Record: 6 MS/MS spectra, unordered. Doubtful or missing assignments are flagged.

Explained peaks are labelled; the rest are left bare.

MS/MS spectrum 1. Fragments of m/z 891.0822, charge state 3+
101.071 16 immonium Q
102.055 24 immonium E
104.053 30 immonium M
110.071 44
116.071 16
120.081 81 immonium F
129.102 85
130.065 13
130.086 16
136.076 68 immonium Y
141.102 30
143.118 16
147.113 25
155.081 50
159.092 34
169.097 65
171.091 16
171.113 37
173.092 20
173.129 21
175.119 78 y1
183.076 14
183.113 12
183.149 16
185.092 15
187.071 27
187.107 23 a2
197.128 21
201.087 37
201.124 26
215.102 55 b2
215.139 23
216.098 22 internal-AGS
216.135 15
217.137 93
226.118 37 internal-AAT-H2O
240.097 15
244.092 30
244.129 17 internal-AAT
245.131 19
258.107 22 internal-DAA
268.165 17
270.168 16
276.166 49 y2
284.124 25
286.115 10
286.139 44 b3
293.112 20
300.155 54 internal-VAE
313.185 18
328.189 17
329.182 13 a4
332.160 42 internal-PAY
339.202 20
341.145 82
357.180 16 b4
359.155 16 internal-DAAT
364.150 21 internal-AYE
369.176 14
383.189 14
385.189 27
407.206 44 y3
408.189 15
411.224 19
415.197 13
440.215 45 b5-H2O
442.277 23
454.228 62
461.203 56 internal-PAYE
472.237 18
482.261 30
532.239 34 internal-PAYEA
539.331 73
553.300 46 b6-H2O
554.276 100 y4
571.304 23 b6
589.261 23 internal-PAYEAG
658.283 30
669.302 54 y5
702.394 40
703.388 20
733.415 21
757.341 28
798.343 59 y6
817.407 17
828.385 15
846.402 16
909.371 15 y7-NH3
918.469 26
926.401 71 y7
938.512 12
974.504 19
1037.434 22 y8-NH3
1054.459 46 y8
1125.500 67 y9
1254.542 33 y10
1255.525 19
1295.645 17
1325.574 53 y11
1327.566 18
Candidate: VDAATLPAYEAGSVAEAQQEDFMTR selected as M+1
Reliability: 0.99
Cleavages seen: 15 of 24 | Neutral mass: 2670.225 Da (M+1 peak) | Order not shown by the fragments: V1-D2, T5-L6, P7-V14

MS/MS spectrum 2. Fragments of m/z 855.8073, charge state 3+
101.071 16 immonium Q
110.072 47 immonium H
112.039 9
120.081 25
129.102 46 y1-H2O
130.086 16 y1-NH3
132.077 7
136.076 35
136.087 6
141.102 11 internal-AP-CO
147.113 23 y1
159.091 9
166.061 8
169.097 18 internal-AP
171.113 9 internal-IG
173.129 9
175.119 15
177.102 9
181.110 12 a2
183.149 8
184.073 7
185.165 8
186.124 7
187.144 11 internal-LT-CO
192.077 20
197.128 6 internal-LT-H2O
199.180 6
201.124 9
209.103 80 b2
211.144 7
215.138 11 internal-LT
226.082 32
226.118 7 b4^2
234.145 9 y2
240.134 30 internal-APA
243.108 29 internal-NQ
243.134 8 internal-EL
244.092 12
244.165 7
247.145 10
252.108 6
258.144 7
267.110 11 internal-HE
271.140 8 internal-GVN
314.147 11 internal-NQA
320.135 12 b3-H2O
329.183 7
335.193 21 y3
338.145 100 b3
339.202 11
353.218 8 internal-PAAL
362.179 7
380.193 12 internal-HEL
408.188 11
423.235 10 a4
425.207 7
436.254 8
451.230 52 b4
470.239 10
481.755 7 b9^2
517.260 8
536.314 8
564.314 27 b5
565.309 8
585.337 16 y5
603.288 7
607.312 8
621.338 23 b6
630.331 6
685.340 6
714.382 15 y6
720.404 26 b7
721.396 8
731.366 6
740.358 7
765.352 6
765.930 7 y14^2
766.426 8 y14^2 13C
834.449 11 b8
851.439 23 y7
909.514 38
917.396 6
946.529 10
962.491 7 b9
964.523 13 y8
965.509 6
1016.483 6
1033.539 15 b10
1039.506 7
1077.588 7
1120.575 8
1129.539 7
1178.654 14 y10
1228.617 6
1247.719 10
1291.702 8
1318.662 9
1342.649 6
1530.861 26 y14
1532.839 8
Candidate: AHELIGVNQAPAALTLLHEHITSK selected as M+2
Reliability: 0.99
Cleavages seen: 17 of 23 | Neutral mass: 2564.400 Da (M+2 peak) | Order not shown by the fragments: A1-H2, P11-L14, T15-L16, H20-I21

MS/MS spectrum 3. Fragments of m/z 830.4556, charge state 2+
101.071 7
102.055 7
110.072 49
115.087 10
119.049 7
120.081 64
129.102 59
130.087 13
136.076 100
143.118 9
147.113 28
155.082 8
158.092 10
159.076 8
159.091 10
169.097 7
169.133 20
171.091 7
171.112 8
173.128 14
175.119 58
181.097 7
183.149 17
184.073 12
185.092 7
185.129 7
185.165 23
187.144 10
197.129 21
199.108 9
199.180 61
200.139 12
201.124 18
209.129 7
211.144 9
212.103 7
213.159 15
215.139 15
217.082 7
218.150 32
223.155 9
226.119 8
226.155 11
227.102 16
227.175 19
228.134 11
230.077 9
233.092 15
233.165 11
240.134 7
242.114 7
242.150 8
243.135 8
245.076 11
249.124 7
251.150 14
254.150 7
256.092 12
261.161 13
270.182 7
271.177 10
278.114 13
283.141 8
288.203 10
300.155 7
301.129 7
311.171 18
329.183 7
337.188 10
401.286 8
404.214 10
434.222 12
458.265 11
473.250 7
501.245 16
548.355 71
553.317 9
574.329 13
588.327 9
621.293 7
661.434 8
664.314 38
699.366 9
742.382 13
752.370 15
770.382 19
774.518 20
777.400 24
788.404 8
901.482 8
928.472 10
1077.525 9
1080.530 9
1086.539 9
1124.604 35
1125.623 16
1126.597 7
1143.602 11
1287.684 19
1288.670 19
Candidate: none found
Neutral mass: 1658.897 Da

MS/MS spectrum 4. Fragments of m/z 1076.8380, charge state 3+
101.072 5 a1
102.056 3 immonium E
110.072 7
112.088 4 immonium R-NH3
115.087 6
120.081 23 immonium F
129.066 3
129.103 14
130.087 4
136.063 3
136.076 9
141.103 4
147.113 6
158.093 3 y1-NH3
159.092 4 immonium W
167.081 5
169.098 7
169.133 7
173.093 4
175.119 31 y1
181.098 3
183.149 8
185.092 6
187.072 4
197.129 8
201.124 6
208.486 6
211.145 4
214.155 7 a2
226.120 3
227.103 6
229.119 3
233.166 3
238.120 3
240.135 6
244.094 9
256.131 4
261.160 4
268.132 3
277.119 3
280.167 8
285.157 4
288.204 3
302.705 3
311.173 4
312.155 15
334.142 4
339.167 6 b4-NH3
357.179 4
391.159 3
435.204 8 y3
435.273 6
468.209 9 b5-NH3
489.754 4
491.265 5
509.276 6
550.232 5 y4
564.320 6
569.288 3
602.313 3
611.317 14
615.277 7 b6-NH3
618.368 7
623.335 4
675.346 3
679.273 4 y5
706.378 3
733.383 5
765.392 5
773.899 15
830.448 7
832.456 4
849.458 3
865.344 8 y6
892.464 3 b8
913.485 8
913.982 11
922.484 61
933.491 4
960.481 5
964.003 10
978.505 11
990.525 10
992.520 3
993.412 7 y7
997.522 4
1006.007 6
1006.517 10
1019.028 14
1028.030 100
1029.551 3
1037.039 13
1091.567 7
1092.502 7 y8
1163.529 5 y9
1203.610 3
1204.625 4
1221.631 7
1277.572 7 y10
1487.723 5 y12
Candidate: QIGGEFLFEPVDIQS[+79.9663]PINAVQWEDMER selected as M+1
Reliability: 0.85
Cleavages seen: 11 of 26 | Neutral mass: 3227.492 Da (M+1 peak) | Order not shown by the fragments: Q1-F8, E9-S15, P16-I17, M25-E26

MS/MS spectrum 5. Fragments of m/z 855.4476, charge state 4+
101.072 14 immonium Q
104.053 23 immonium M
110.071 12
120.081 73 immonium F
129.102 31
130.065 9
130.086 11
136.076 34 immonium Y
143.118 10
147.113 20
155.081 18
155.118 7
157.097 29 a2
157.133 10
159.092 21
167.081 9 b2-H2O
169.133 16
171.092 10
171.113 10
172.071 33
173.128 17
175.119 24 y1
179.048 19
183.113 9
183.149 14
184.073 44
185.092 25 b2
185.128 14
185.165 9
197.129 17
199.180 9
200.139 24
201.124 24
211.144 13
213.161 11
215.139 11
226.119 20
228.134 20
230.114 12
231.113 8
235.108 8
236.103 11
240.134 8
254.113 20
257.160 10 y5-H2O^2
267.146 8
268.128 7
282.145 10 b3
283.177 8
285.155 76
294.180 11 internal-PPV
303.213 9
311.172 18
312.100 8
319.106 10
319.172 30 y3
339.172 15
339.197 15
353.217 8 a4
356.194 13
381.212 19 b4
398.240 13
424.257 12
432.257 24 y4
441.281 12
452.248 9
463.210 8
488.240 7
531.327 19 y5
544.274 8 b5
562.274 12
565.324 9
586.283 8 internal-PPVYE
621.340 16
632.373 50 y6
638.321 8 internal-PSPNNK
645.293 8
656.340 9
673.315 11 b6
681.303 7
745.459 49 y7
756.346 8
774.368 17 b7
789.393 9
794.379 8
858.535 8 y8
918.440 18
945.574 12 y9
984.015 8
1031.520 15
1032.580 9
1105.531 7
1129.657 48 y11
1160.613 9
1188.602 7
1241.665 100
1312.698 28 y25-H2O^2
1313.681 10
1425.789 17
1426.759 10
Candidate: SPPVYETPSPNNKPLQSFTAMPSSIITVLGSR selected as M+3
Reliability: 0.75
Could also be: SPPVYETPSPNN[+0.9840]KPLQSFTAMPSSIITVLGSR selected as M+2 (0.05); SPPVYETPSPN[+0.9840]NKPLQSFTAMPSSIITVLGSR selected as M+2 (0.05)
Neutral mass: 3417.761 Da (M+3 peak)

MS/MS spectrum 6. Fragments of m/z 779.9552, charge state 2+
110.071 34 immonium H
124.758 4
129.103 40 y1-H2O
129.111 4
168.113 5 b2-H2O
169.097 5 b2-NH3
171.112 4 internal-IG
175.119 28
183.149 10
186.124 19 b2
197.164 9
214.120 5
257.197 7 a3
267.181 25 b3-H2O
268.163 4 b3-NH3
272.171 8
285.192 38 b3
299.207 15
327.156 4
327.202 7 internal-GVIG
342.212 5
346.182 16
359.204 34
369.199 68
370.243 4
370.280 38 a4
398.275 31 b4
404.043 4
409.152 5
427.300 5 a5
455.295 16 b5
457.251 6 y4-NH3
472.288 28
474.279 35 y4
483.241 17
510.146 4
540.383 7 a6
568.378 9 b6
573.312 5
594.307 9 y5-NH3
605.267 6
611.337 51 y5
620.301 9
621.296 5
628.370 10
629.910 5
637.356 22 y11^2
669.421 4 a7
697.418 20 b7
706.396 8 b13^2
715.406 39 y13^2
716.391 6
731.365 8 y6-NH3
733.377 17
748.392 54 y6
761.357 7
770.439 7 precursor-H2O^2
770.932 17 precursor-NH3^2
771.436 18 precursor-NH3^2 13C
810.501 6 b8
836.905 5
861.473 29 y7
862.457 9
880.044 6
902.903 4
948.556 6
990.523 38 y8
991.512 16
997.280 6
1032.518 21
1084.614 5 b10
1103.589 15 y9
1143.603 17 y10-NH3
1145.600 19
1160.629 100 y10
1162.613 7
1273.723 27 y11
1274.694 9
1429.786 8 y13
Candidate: KGVIGLEIHHGNRK selected as M+1
Reliability: 0.99
Cleavages seen: 11 of 13 | Neutral mass: 1557.896 Da (M+1 peak) | Order not shown by the fragments: G11-R13

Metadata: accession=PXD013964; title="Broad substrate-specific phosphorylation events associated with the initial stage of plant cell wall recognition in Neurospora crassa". Source species: Neurospora crassa. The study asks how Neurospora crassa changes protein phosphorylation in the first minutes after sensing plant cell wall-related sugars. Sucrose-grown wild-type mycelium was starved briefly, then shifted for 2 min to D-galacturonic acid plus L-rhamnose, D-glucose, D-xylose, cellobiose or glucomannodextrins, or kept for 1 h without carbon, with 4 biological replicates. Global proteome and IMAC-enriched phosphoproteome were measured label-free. Proteins were proteolysed with trypsin. Note that the instrument was Q Exactive.